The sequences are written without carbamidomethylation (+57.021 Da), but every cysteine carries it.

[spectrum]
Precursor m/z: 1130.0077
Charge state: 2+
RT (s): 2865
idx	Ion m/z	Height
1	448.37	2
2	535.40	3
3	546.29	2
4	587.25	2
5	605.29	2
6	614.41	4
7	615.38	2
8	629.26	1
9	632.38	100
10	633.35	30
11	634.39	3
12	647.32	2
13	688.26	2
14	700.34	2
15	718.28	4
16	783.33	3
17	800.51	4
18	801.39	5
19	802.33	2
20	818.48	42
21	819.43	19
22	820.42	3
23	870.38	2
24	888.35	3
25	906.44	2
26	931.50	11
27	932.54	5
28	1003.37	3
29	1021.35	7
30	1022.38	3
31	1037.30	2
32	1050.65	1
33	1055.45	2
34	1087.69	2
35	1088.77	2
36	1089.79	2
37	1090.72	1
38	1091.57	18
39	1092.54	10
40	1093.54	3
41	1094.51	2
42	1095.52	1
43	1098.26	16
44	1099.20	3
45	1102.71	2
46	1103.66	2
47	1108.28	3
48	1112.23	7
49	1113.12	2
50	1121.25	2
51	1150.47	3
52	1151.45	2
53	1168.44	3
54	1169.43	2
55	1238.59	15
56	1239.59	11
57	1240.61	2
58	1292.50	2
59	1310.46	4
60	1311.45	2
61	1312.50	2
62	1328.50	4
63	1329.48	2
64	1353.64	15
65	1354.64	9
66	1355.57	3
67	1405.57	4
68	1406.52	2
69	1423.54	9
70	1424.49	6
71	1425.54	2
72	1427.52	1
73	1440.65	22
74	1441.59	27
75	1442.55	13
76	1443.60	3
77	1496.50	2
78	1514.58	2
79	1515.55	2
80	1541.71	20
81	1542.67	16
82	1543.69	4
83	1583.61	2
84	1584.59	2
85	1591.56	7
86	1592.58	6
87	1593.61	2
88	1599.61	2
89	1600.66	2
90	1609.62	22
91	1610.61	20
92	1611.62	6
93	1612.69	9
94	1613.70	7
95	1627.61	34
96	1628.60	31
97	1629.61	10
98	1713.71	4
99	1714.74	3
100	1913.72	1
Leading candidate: ISDDDTATSDFCLWPSTLSK 99%
Modifications: only the fixed ones
Error: -1.8 ppm
Intensity explained: 77%
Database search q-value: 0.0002
Neutral mass: 2258.001 Da
Order taken from the database: I1-D5, T17-K20
Marked peaks:
mz,ion
632.38,y6
818.48,y7
1627.61,b14
1628.60,b14 13C
633.35,y6 13C
1441.59,b13
1440.65,y12
1609.62,b14-H2O
1541.71,y13
1610.61,b14-H2O 13C
1091.57,y9
1542.67,y13 13C
1353.64,y11
1238.59,y10
1442.55,b13 13C
931.50,y8
1239.59,y10 13C
1092.54,y9 13C
1354.64,y11 13C
1423.54,b13-H2O
1612.69,y14
1021.35,b10
1613.70,y14 13C
1424.49,b13-H2O 13C
932.54,y8 13C
614.41,y6-H2O
718.28,b7
800.51,y7-H2O
1310.46,b12-H2O
1328.50,b12
1713.71,y15
1150.47,b11-H2O
1168.44,b11
1022.38,b10 13C
1003.37,b10-H2O
535.40,y5
1714.74,y15 13C
888.35,b9-H2O
1329.48,b12 13C
448.37,y4
700.34,b7-H2O
546.29,b5
1599.61,a14
1311.45,b12-H2O 13C
1169.43,b11 13C
629.26,b6-H2O

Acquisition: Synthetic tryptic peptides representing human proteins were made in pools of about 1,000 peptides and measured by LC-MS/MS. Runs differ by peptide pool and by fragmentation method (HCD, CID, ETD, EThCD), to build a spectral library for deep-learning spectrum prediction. Mass spectrometer Orbitrap Fusion ETD, fragmentation CID. The fragment scans are low resolution (about ±0.5 m/z). Origin: chemical peptide synthesis.